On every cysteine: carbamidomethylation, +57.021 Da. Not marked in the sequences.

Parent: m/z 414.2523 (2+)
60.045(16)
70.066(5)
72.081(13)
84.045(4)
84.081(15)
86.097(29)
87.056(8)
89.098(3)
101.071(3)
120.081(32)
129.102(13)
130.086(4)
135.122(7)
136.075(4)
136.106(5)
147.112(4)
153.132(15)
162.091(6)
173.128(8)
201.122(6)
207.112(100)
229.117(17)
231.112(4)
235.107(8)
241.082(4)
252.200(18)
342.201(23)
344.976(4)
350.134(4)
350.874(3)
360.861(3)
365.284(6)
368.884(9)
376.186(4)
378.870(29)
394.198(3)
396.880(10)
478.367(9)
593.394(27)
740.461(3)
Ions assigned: y1+ +K[+6.0201] (153.132), y2+ +V (252.200), y3+ +L (365.284), y4+ +L (478.367), y5+ +D (593.394), y6+ +F (740.461), b2+ +SF (235.107), b3+ +D (350.134), y1-H2O+ (135.122), y1-NH3+ (136.106), a1+ (60.045), a2+ (207.112), int. DL-CO (201.122), int. DL (229.117), int. DLL (342.201), int. FDL (376.186), V immonium (72.081), L/I immonium (86.097), F immonium (120.081)
Ranked matches:
- SFDLLVK[+6.0201], very high, 99%
Modified residues: a heavy SILAC label on K7 | Mass error: +0.6 ppm | Explained intensity: 70% | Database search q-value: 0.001 | From protein: Calcyclin-binding protein (Cacybp, Q9CXW3) | Precursor neutral mass: 826.490 Da

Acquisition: Species of origin: Mus musculus. Experimental condition: medium: heavy lysine (13C6-lysine) diet. Enzymatic digestion was performed using trypsin. Run on Q Exactive, fragmented with HCD.